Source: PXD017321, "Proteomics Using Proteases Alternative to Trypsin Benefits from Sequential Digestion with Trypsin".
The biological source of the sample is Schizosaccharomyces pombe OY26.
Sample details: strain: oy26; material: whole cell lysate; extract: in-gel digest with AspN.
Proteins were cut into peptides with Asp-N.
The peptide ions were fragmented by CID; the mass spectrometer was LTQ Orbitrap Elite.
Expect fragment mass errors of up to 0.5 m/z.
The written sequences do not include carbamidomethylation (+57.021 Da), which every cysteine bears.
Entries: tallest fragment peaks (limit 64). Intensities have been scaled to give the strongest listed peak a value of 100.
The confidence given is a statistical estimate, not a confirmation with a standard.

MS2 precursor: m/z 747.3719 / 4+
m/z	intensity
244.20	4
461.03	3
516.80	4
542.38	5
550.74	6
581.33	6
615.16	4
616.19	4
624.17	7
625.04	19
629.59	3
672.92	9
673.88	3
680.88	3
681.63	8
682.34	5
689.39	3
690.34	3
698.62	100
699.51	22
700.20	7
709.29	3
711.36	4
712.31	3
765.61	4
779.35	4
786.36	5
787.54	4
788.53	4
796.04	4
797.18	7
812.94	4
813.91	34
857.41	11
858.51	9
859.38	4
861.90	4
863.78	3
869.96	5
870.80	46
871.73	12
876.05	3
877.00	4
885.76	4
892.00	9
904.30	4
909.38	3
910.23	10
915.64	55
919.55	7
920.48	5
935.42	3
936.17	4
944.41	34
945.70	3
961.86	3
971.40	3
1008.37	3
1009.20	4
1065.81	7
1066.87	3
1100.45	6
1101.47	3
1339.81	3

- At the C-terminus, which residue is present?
  Histidine, i.e. H.

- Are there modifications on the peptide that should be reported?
  No, there is none to report.

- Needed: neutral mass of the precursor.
  Result 2985.458 Da; calc: (m/z − 1.00728) × 4.

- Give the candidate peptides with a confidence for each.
  DQAVRDTANEFNMVFSEIPLRLFHH 0.99

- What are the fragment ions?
  y11(2+) (698.62), y14(2+) (870.80), y13(2+) (813.91), y15(2+) (944.41), y10(2+) (625.04), b8 (857.41), b12(2+) (681.63), y7 (919.55), y17(2+) (1065.81), b10 (1100.45), y7+i (920.48), b7 (786.36), b15(2+) (869.96), b2 (244.20), b9 (971.40), y5 (709.29), b10+i (1101.47)

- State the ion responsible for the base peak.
  That peak, m/z 698.62, is y11(2+): the last 11 residues (FSEIPLRLFHH), charge 2+.

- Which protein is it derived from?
  Bifunctional purine biosynthesis protein ade10 (ade10, O74928), residues 561 to 585.